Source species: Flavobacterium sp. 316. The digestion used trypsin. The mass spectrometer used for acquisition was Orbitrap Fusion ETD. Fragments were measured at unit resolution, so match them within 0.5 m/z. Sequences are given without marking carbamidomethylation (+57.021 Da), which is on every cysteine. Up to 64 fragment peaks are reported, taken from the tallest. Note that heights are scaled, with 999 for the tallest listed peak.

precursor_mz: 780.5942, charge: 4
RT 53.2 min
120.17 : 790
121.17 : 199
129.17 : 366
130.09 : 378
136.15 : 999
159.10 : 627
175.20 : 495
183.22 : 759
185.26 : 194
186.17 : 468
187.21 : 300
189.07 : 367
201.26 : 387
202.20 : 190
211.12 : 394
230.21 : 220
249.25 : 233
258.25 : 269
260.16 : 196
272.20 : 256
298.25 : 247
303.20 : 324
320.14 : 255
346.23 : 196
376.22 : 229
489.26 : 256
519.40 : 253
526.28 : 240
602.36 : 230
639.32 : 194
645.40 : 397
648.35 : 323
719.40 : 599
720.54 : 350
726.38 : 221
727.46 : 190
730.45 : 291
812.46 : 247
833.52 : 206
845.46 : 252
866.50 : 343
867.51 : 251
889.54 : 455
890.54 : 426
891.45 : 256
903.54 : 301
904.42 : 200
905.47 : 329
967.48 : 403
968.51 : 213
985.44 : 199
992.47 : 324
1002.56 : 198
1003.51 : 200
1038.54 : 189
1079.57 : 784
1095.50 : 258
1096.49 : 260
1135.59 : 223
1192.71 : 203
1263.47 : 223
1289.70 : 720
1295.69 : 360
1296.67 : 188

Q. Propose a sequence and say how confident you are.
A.
#1 MGFDYFCFHDYDLIAEGATFAESEKR | 99%

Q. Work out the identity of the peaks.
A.
ion	m/z
imm. Y	136.15
imm. F	120.17
y6	719.40
y1	175.20
y8	967.48
b2	189.07
y12	1295.69
y6 13C	720.54
y7	866.50
y2	303.20
y5	648.35
y10	1095.50
y4	519.40
y8 13C	968.51
y4++	260.16
y9	1038.54
y12 13C	1296.67

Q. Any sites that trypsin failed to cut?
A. 1, after K25.

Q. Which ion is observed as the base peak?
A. For m/z 136.15, the assignment is imm. Y: the immonium ion of tyrosine.

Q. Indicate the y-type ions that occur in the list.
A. y1, y2, y4, y5, y6, y7, y8, y9, y10 and y12.

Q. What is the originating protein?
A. Xylose isomerase (xylA, A0A444VT62, Flavobacterium anhuiense), residues 98 to 123.